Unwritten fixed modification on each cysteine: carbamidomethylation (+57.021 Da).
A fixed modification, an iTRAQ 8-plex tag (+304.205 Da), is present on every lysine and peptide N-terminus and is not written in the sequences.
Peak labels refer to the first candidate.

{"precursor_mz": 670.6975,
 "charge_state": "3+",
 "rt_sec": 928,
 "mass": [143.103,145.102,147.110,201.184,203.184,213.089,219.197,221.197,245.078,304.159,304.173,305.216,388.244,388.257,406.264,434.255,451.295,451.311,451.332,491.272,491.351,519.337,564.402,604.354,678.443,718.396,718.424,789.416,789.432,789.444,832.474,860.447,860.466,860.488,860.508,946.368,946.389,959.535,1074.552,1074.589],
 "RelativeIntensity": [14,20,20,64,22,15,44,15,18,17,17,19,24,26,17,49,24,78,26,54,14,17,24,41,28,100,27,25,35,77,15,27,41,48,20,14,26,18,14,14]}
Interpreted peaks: b4 at 718.396 | y1 at 451.311 | b5 at 789.444 | b2 at 491.272 | b1 at 434.255 | b6 at 860.488 | b3 at 604.354 | y3 at 678.443 | y2 at 564.402 | b7 at 959.535 | internal DE at 245.078 | a1 at 406.264 | a6 at 832.474 | b8 at 1074.589
Candidate: EGLNAAVDEENIK (very strong)
Monoisotopic mass: 2009.0891 Da
Bond coverage: 11 of 12
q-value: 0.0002
Measured neutral mass: 2009.071 Da

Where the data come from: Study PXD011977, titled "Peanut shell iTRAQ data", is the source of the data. Sample from Arachis hypogaea. Conditions of this sample: run type: fraction series; material: shell; extract: high-pH reversed-phase peptide fraction; itraq channels: mixed treatment conditions. Protease: trypsin. Acquisition instrument: TripleTOF 5600.